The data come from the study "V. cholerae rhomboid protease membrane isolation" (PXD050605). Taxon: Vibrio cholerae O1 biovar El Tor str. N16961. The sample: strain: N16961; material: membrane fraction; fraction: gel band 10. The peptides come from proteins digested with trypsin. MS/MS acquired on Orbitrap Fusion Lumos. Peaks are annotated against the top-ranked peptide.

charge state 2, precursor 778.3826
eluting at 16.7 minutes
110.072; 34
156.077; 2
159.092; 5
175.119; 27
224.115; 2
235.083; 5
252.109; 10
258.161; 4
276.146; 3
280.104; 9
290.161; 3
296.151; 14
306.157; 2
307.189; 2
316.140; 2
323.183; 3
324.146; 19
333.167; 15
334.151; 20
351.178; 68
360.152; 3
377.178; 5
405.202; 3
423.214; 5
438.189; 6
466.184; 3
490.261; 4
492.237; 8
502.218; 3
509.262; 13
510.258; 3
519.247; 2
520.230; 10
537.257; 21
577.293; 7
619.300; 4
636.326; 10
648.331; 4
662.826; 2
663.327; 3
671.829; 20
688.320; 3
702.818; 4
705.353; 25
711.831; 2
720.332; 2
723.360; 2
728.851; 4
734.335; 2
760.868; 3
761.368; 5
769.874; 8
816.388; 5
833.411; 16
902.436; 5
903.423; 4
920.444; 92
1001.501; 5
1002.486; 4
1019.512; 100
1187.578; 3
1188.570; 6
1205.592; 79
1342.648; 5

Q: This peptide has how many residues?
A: 14 amino acid residues.

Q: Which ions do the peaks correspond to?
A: 175.119 y(1) +R, 377.178 y(3) +SD, 490.261 y(4) +L, 577.293 y(5) +S, 648.331 y(6) +A, 705.353 y(7) +G, 833.411 y(8) +Q, 920.444 y(9) +S, 1019.512 y(10) +V, 510.258 y(10)^2, 1205.592 y(11) +W, 1342.648 y(12) +H, 671.829 y(12)^2, 728.851 y(13)^2 +N, 351.178 b(3) +VNH, 537.257 b(4) +W, 636.326 b(5) +V, 723.360 b(6) +S, 360.152 y(3)-17, 688.320 y(7)-17, 816.388 y(8)-17, 902.436 y(9)-18, 903.423 y(9)-17, 1001.501 y(10)-18, 1002.486 y(10)-17, 1187.578 y(11)-18, 1188.570 y(11)-17, 662.826 y(12)-18^2, 720.332 y(13)-17^2, 333.167 b(3)-18, 334.151 b(3)-17, 519.247 b(4)-18, 520.230 b(4)-17, 619.300 b(5)-17, 323.183 a(3), 509.262 a(4), 769.874 prec-17^2, 224.115 internal-NH-28, 252.109 internal-NH, 296.151 internal-HW-28, 324.146 internal-HW, 423.214 internal-HWV, 438.189 internal-NHW, 110.072 immonium H, 159.092 immonium W, 663.327 y(12)-18^2 13C

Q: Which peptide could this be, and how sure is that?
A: VNHWVSQGASLSDR
P(correct): 0.99
Alternatives: n/a